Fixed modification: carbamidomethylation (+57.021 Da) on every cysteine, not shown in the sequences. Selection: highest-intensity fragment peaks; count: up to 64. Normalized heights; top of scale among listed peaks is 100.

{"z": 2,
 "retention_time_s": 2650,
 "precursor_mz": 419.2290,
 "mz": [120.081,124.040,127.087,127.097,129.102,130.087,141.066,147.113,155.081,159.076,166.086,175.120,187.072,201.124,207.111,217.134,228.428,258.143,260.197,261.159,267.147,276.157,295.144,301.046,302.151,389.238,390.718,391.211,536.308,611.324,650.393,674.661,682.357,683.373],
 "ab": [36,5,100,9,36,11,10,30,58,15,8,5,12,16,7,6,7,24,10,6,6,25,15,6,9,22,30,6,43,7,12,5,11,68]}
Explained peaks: 147.11 -> y1 +K, 276.16 -> y2 +E, 389.24 -> y3 +I, 536.31 -> y4 +F, 683.37 -> y5 +F, 390.72 -> y6(2+) +P, 155.08 -> b2 +GP, 302.15 -> b3 +F, 129.10 -> y1-H2O, 130.09 -> y1-NH3, 258.14 -> y2-H2O, 127.09 -> a2, 261.16 -> int FI, 267.15 -> int FF-CO, 295.14 -> int FF, 120.08 -> immonium F
Match: GPFFIEK
ID confidence: very high, 99%
Mods: none | Elemental formula: C42H60N8O10 | Precursor error: +0.2 ppm | Share of listed intensity explained: 77% | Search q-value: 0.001 | Precursor neutral mass: 836.443 Da | Order not fixed by the main ion series: none

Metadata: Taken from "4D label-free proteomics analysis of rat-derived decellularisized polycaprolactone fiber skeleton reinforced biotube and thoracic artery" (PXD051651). The sample analysed here came from Rattus norvegicus. Sample details: material: decellularized polycaprolactone fiber reinforced biotube. The protease used was trypsin. Tandem mass spectra were obtained on Orbitrap Fusion by means of HCD fragmentation.